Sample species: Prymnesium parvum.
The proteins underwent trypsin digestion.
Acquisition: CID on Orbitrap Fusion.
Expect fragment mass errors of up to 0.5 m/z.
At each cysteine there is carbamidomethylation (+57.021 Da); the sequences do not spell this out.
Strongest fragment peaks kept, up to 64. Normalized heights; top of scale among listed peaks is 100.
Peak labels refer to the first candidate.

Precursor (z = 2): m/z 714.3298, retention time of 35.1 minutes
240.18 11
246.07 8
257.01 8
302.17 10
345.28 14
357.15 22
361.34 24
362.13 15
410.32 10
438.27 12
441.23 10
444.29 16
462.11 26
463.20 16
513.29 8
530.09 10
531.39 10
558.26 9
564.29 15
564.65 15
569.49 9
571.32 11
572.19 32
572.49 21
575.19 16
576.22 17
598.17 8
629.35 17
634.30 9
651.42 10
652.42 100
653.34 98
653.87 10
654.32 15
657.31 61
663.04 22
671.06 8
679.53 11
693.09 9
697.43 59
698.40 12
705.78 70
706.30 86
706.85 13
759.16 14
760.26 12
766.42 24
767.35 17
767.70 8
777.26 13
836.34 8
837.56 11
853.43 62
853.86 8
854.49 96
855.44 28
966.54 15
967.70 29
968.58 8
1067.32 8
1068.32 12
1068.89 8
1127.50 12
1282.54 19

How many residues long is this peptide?
Residue count: 13.

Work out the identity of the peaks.
361.34  y(3) +TLK
652.42  y(6) +PGH
766.42  y(7) +N
853.43  y(8) +S
966.54  y(9) +I
657.31  y(12)^2 +GEC
302.17  b(3) +DGE
462.11  b(4) +C
575.19  b(5) +I
1067.32  b(10)
759.16  b(7)-17
705.78  precursor-18^2
706.30  precursor-17^2

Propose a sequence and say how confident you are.
DGECISNPGHTLK (almost certain)

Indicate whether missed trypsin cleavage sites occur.
No, none.

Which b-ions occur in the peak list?
b3, b4, b5 and b10.

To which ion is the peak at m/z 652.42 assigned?
What appears at m/z 652.42 is y(6), namely the last 6 residues (PGHTLK), charge 1+.